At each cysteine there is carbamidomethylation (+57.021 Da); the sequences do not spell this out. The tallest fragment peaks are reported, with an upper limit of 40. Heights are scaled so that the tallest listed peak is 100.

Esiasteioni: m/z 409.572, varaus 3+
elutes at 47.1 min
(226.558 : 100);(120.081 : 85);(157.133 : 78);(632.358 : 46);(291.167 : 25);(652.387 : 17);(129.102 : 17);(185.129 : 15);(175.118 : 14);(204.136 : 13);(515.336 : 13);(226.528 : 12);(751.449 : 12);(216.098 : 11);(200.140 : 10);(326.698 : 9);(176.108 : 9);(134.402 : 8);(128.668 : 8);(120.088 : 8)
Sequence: FTNLVHNIIR (prob. 90%)
PTMs: none
Elemental formula: C56H91N17O14
Calculated mass: 1225.6931 Da
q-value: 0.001
Assignments:
(226.558 : 100) (unknown);(120.081 : 85) (immonium F);(157.133 : 78) (unknown);(632.358 : 46) (unknown);(291.167 : 25) (unknown);(652.387 : 17) (y5);(129.102 : 17) (unknown);(185.129 : 15) (unknown);(175.118 : 14) (y1);(204.136 : 13) (unknown);(515.336 : 13) (y4);(226.528 : 12) (unknown);(751.449 : 12) (y6);(216.098 : 11) (unknown);(200.140 : 10) (unknown);(326.698 : 9) (y5^2+);(176.108 : 9) (unknown);(134.402 : 8) (unknown);(128.668 : 8) (unknown);(120.088 : 8) (unknown)

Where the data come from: Species of origin: Fomitopsis pinicola. Shotgun proteomics compared the brown-rot fungus Fomitopsis pinicola grown in solid-state culture on pine wood under normoxia (air) and anoxia (nitrogen). The aim was to characterise the molecular changes, including wood-degrading enzymes, induced by each atmosphere. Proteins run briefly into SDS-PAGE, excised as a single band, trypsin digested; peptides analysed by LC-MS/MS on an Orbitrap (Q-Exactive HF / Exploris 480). The peptides come from proteins digested with trypsin. Data were collected on Orbitrap Exploris 480.